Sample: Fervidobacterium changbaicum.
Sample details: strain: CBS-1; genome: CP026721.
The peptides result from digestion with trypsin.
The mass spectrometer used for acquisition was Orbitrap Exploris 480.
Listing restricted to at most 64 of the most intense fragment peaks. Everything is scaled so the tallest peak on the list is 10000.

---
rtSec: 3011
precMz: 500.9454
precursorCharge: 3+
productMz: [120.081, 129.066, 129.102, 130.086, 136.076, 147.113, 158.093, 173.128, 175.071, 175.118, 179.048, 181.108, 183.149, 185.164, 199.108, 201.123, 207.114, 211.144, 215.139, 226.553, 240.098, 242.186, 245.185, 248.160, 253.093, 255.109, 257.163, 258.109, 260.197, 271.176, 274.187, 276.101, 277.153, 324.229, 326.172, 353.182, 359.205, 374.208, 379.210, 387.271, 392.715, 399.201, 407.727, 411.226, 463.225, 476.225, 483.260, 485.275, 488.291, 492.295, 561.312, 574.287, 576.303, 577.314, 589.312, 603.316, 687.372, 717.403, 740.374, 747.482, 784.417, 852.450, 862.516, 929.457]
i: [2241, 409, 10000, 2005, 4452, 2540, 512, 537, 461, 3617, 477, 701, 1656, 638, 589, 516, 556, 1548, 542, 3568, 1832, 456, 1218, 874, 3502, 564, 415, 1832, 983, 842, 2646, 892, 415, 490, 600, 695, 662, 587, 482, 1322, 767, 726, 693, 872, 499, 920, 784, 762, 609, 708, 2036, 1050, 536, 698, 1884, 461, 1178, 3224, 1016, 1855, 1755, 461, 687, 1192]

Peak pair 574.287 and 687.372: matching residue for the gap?
The interval measures 113.085 and matches leucine or isoleucine (L/I), residue mass 113.084.

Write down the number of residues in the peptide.
Its length is 12 residues.

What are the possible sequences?
DRFGIKPLYYTK
Probability: 99%

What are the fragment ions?
- F immonium, 120.08
- y1-H2O, 129.10
- y1-NH3, 130.09
- Y immonium, 136.08
- y1, 147.11
- y2, 248.16
- b2-NH3, 255.11
- b6++, 359.21
- int PLY, 374.21
- y6++, 392.72
- b7++, 407.73
- y3, 411.23
- b4, 476.23
- a5, 561.31
- y4, 574.29
- b5, 589.31
- y5, 687.37
- b6, 717.40
- y6, 784.42

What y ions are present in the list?
y1, y2, y3, y4, y5 and y6.

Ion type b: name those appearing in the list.
b4, b5, b6 and b7.

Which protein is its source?
asparagine synthase (glutamine-hydrolyzing) (asnB, A0ABX5QTU8), residues 142 to 153.

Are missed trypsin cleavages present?
Yes: after R2 (1 in all).